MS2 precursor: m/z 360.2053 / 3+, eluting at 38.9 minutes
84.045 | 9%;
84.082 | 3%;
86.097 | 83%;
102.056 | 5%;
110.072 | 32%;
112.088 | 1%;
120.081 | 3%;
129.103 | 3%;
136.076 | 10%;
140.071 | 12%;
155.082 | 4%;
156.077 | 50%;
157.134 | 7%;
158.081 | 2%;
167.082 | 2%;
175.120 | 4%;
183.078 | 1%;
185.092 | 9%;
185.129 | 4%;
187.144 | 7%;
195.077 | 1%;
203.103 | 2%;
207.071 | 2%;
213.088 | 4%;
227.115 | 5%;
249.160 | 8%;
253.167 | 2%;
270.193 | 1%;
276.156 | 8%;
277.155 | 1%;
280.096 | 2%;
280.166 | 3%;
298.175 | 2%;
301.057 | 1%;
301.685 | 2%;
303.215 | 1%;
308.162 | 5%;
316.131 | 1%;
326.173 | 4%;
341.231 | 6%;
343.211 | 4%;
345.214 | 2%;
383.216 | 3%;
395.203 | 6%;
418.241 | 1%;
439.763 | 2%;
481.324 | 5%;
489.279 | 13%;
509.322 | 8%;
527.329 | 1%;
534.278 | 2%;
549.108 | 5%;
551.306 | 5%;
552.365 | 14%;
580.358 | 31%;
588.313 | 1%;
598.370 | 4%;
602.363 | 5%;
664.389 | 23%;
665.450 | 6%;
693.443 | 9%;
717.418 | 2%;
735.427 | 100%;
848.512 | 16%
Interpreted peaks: {"y1": 156.077, "y2": 227.115, "y4": 395.203, "y5": 551.306, "y5 2+": 276.156, "y6": 664.389, "y7": 735.427, "y8": 848.512, "y5-NH3": 534.278, "b2-H2O": 213.088, "b3-H2O": 326.173, "b8-NH3 2+": 418.241, "a1": 102.056, "a2": 203.103, "internal IA-CO": 157.134, "internal IA": 185.129, "internal IR": 270.193, "internal AIR": 341.231, "imm E-H2O": 84.045, "imm L/I": 86.097, "imm H": 110.072, "imm R-NH3": 112.088}
Top candidate: ETIAIRPAAH
Estimated confidence: secure
Alternative assignments: none in contention
Elemental formula: C47H79N15O14 | Theoretical neutral mass: 1077.5931 Da | Mass error: +0.9 ppm | Taxon: Homo sapiens | Neutral mass: 1077.594 Da | Residues the ladder does not order: E1-T2, P7-A8

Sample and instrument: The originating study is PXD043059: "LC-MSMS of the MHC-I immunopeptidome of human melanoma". Organism of origin: Homo sapiens. Experimental condition: extract: MHC class I immunoprecipitated peptides. The workflow contained no protease digestion step. Instrument: orbitrap.